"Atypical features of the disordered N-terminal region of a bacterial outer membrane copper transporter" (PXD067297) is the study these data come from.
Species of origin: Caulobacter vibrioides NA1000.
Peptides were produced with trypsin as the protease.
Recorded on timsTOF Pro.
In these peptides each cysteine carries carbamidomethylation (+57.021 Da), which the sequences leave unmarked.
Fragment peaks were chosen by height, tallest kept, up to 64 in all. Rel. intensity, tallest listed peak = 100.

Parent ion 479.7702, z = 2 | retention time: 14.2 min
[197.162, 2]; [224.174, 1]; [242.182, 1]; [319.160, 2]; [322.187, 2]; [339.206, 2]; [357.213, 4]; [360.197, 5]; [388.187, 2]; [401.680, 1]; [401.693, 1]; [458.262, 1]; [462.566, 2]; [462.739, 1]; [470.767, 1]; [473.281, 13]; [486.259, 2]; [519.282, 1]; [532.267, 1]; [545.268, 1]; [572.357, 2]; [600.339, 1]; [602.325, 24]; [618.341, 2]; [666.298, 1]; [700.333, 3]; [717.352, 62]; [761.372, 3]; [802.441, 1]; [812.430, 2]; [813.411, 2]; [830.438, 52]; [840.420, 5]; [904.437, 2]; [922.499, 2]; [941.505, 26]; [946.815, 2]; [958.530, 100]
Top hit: KLDELNAR (0.99)
PTMs: none | Calculated monoisotopic mass: 957.5243 Da | Explained intensity: 81% | Bonds covered: 5 of 7 | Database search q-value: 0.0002 | Protein's organism: Caulobacter vibrioides | Measured neutral mass: 957.526 Da | Stretches of unproven order: N6-R8
Ion assignments: 224.17 is b2-H2O | 242.18 is b2 | 339.21 is b3-H2O | 357.21 is b3 | 360.20 is y3 | 458.26 is a4 | 470.77 is precursor-H2O++ | 473.28 is y4 | 486.26 is b4 | 602.33 is y5 | 700.33 is y6-NH3 | 717.35 is y6 | 812.43 is y7-H2O | 813.41 is y7-NH3 | 830.44 is y7 | 958.53 is precursor